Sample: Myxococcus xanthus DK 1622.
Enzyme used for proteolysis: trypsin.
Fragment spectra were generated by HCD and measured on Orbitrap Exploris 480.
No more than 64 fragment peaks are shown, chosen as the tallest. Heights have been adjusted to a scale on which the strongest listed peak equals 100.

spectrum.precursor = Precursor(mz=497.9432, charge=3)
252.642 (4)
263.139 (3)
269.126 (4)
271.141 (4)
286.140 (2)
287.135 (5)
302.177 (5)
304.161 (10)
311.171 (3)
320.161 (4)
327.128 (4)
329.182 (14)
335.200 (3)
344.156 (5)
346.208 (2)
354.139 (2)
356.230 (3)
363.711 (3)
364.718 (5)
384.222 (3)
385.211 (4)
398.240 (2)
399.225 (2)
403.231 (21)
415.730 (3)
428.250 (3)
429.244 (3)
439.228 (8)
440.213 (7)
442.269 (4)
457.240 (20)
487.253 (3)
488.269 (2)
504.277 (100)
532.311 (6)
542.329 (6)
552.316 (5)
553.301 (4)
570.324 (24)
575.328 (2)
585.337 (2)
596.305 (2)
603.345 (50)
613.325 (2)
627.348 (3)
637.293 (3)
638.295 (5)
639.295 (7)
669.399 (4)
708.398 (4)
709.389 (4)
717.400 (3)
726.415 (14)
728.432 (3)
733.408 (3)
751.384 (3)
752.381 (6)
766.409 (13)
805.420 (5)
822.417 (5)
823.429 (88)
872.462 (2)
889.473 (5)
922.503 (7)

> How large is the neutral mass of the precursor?
The neutral mass is 1490.808 Da, from (m/z − 1.00728) × 3.

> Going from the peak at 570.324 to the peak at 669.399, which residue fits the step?
A residue mass of 99.068, that of valine (V), matches the observed gap of 99.075.

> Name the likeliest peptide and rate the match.
LQSQLVGYVTVER
Confidence in the match: confident, 98%

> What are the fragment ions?
y4++ at 252.642, internal YV at 263.139, y2-NH3 at 287.135, y5++ at 302.177, y2 at 304.161, b3-H2O at 311.171, internal VGY at 320.161, b3 at 329.182, internal QSQ at 344.156, internal QLVG at 398.240, y3 at 403.231, internal SQLV at 428.250, a4 at 429.244, b4-H2O at 439.228, b4-NH3 at 440.213, b4 at 457.240, y4-NH3 at 487.253, y4 at 504.277, a5 at 542.329, b5-H2O at 552.316, b5-NH3 at 553.301, b5 at 570.324, y5-H2O at 585.337, y5 at 603.345, b6 at 669.399, b7-H2O at 708.398, b7-NH3 at 709.389, b7 at 726.415, y6 at 766.409, y7-H2O at 805.420, y7 at 823.429, b8 at 889.473, y8 at 922.503

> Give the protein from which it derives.
Acetyltransferase, GNAT family (MXAN_6704, Q1CXQ2), residues 80 to 92.